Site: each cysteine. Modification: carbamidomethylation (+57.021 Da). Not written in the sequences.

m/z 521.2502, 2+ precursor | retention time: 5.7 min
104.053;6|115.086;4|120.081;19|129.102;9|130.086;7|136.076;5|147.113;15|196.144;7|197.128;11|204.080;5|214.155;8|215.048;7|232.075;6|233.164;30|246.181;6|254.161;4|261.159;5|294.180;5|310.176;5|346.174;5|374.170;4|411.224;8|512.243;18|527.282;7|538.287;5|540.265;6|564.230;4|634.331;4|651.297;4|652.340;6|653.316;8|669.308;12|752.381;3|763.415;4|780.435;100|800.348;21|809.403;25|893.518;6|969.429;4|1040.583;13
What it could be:
  QIMEETYK (prob. 99%)
Modified residues: none
Calculated mass: 1040.4848 Da
Share of listed intensity explained: 29%
Fragment assignments:
104.053;6 (imm. M)|115.086;4 (none)|120.081;19 (none)|129.102;9 (y1-H2O)|130.086;7 (y1-NH3)|136.076;5 (imm. Y)|147.113;15 (y1)|196.144;7 (none)|197.128;11 (none)|204.080;5 (none)|214.155;8 (a2)|215.048;7 (none)|232.075;6 (none)|233.164;30 (none)|246.181;6 (none)|254.161;4 (none)|261.159;5 (none)|294.180;5 (none)|310.176;5 (y2)|346.174;5 (none)|374.170;4 (none)|411.224;8 (y3)|512.243;18 (prec-H2O²⁺)|527.282;7 (none)|538.287;5 (none)|540.265;6 (y4)|564.230;4 (none)|634.331;4 (none)|651.297;4 (y5-H2O)|652.340;6 (none)|653.316;8 (none)|669.308;12 (y5)|752.381;3 (none)|763.415;4 (none)|780.435;100 (none)|800.348;21 (y6)|809.403;25 (none)|893.518;6 (none)|969.429;4 (none)|1040.583;13 (none)

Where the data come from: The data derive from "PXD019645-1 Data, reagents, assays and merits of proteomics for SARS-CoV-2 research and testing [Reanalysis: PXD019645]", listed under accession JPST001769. Proteins were proteolysed with trypsin. Mass spectrometer used: Orbitrap Fusion Lumos.